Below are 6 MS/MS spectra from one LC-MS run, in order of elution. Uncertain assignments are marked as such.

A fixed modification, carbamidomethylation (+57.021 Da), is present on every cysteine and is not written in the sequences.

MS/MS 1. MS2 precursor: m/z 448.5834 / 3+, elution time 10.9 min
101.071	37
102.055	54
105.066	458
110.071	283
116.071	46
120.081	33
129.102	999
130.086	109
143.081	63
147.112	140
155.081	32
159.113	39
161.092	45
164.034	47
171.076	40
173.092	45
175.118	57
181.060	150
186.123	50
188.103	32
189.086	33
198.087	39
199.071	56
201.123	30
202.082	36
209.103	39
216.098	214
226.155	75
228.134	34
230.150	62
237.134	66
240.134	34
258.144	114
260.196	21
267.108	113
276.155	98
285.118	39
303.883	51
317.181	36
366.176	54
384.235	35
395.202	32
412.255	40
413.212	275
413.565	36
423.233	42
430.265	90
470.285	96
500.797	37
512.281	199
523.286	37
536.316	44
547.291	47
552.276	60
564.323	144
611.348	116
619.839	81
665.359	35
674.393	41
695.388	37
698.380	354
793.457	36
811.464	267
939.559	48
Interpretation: SQSTKLSVVHEK at M+1
Reliability: firm, 99%
Cleavages seen: 9 of 11
Fragment assignments:
m/z 101.071: imm(Q)
m/z 102.055: imm(E)
m/z 110.071: imm(H)
m/z 129.102: y1-H2O
m/z 130.086: y1-NH3
m/z 147.112: y1
m/z 161.092: int. ST-CO
m/z 171.076: int. ST-H2O
m/z 188.103: a2
m/z 189.086: int. ST
m/z 198.087: b2-H2O
m/z 199.071: b2-NH3
m/z 201.123: int. LS
m/z 216.098: b2
m/z 230.150: int. TK
m/z 237.134: int. VH
m/z 258.144: y2-H2O
m/z 267.108: int. HE
m/z 276.155: y2
m/z 285.118: b3-H2O
m/z 317.181: int. STK
m/z 366.176: int. VHE
m/z 395.202: y3-H2O
m/z 413.212: y3
m/z 423.233: int. SVVH
m/z 430.265: int. STKL
m/z 470.285: y8++
m/z 512.281: y4
m/z 564.323: y10++
m/z 611.348: y5
m/z 619.839: y11-NH3++
m/z 698.380: y6
m/z 793.457: y7-H2O
m/z 811.464: y7
m/z 939.559: y8

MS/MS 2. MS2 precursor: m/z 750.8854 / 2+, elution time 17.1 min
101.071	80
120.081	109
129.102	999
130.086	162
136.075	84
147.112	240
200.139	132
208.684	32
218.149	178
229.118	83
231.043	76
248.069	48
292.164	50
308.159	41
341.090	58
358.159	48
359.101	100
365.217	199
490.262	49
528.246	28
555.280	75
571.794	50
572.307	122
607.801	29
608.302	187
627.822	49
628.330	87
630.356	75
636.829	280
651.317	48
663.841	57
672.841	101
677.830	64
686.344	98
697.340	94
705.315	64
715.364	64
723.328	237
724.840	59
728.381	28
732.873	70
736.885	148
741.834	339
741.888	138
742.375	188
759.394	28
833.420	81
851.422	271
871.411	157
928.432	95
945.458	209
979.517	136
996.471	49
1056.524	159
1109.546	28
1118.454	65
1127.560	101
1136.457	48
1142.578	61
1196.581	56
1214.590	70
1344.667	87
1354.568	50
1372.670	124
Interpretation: unknown

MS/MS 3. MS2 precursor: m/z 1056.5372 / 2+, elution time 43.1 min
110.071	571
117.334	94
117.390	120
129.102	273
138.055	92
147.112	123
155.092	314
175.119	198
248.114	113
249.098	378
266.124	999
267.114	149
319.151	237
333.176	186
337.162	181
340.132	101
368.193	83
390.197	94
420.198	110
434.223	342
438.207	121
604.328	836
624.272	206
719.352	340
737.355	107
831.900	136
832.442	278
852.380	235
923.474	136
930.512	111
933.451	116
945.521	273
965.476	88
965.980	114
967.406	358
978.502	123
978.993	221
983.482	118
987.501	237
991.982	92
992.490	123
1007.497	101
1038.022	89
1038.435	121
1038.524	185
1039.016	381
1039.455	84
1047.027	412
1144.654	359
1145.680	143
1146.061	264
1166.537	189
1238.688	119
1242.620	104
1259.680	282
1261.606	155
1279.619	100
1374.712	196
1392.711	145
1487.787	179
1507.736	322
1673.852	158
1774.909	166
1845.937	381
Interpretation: HQATGELDDAKIIDGLTGEK at M+1
Reliability: firm, 99%
Cleavages seen: 16 of 19
Fragment assignments:
m/z 110.071: imm(H)
m/z 129.102: y1-H2O
m/z 147.112: y1
m/z 248.114: b2-H2O
m/z 249.098: b2-NH3
m/z 266.124: b2
m/z 319.151: b3-H2O
m/z 333.176: y3
m/z 337.162: b3
m/z 420.198: b4-H2O
m/z 434.223: y4
m/z 438.207: b4
m/z 604.328: y6
m/z 624.272: b6
m/z 719.352: y7
m/z 737.355: b7
m/z 832.442: y8
m/z 852.380: b8
m/z 923.474: y18++
m/z 945.521: y9
m/z 967.406: b9
m/z 978.502: y19-H2O++
m/z 978.993: y19-NH3++
m/z 987.501: y19++
m/z 1038.435: b10
m/z 1047.027: prec-H2O++
m/z 1144.654: y11
m/z 1166.537: b11
m/z 1259.680: y12
m/z 1261.606: b12-H2O
m/z 1279.619: b12
m/z 1374.712: y13
m/z 1392.711: b13
m/z 1487.787: y14
m/z 1507.736: b14
m/z 1673.852: y16
m/z 1774.909: y17
m/z 1845.937: y18

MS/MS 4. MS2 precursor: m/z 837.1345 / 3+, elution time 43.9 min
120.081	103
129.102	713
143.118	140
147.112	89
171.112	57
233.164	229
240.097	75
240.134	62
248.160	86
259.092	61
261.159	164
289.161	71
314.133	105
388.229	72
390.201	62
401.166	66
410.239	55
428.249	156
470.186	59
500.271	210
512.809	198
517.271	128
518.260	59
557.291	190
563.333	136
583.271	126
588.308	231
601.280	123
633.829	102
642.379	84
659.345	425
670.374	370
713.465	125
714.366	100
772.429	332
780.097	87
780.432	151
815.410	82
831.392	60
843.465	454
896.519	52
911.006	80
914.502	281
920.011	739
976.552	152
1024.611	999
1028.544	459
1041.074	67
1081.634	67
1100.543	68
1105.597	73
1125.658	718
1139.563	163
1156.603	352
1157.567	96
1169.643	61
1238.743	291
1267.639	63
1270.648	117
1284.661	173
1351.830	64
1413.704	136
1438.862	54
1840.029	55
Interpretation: AVKEEIPTDSSLITPVDRPVLTK at M+1
Reliability: firm, 99%
Cleavages seen: 13 of 22
Fragment assignments:
m/z 129.102: y1-H2O
m/z 143.118: a2
m/z 147.112: y1
m/z 171.112: b2
m/z 248.160: y2
m/z 259.092: int. EE
m/z 314.133: int. PTD
m/z 401.166: int. PTDS
m/z 410.239: b4-H2O
m/z 428.249: b4
m/z 500.271: int. KEEI
m/z 512.809: y9++
m/z 557.291: b5
m/z 563.333: y10++
m/z 601.280: int. PTDSSL
m/z 642.379: a6
m/z 670.374: b6
m/z 713.465: y6
m/z 780.097: y21+++
m/z 780.432: y21+++ iso1
m/z 911.006: y17-H2O++
m/z 920.011: y17++
m/z 976.552: y18++
m/z 1024.611: y9
m/z 1041.074: y19++
m/z 1105.597: y20++
m/z 1125.658: y10
m/z 1139.563: b11-H2O
m/z 1157.567: b11
m/z 1169.643: y21++
m/z 1238.743: y11
m/z 1270.648: b12
m/z 1351.830: y12
m/z 1438.862: y13

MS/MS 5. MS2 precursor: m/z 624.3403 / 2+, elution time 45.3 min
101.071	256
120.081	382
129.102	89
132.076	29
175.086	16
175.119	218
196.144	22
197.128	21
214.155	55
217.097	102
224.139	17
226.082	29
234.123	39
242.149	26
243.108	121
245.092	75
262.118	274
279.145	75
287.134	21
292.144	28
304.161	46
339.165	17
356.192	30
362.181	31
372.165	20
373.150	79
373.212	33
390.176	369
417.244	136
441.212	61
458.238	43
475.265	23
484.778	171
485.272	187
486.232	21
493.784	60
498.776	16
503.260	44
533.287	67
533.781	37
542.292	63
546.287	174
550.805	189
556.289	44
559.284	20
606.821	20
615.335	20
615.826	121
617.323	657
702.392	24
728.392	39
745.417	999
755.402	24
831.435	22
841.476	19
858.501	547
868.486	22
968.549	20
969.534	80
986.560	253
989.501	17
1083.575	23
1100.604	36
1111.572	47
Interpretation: FNQIKAEIER
Reliability: firm, 99%
Cleavages seen: 9 of 9
Fragment assignments:
m/z 101.071: imm(Q)
m/z 120.081: imm(F)
m/z 175.119: y1
m/z 214.155: int. QI-CO
m/z 234.123: a2
m/z 242.149: int. QI
m/z 243.108: int. NQ
m/z 245.092: b2-NH3
m/z 262.118: b2
m/z 287.134: y2-NH3
m/z 304.161: y2
m/z 356.192: int. NQI
m/z 362.181: a3
m/z 372.165: b3-H2O
m/z 373.150: b3-NH3
m/z 373.212: y6++
m/z 390.176: b3
m/z 417.244: y3
m/z 475.265: a4
m/z 484.778: y8-H2O++
m/z 485.272: y8-NH3++
m/z 486.232: b4-NH3
m/z 493.784: y8++
m/z 503.260: b4
m/z 542.292: y9-NH3++
m/z 546.287: y4
m/z 550.805: y9++
m/z 615.335: prec-H2O++
m/z 615.826: prec-NH3++
m/z 617.323: y5
m/z 702.392: b6
m/z 728.392: y6-NH3
m/z 745.417: y6
m/z 831.435: b7
m/z 841.476: y7-NH3
m/z 858.501: y7
m/z 968.549: y8-H2O
m/z 969.534: y8-NH3
m/z 986.560: y8
m/z 1083.575: y9-NH3
m/z 1100.604: y9

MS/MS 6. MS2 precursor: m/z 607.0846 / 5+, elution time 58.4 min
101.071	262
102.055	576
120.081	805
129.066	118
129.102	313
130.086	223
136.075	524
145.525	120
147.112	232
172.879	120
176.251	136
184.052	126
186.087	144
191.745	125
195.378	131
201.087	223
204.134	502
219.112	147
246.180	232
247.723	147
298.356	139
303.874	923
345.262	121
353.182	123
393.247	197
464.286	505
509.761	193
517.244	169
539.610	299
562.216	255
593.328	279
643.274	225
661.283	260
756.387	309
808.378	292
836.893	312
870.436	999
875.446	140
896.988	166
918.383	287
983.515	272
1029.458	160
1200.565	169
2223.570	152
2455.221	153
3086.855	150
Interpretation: MTEAEVEQLLAGQEDANGCINYEAFVK at M+2
Reliability: good, 90%
Cleavages seen: 12 of 26
Fragment assignments:
m/z 101.071: imm(Q)
m/z 102.055: imm(E)
m/z 120.081: imm(F)
m/z 129.066: int. AG
m/z 129.102: y1-H2O
m/z 130.086: y1-NH3
m/z 136.075: imm(Y)
m/z 147.112: y1
m/z 186.087: int. GQ
m/z 201.087: int. EA
m/z 219.112: int. AF
m/z 246.180: y2
m/z 393.247: y3
m/z 464.286: y4
m/z 562.216: b5
m/z 593.328: y5
m/z 643.274: b6-H2O
m/z 661.283: b6
m/z 756.387: y6
m/z 870.436: y7
m/z 918.383: b8
m/z 983.515: y8
m/z 1200.565: y10

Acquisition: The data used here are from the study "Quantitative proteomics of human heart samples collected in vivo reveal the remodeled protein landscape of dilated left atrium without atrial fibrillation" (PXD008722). This sample is of Homo sapiens origin. Experimental condition: material: right atrium biopsy; clinical group: mitral valve regurgitation; fraction: 12. The digest was prepared with trypsin. The mass spectrometer used was Q Exactive, with HCD as the fragmentation method.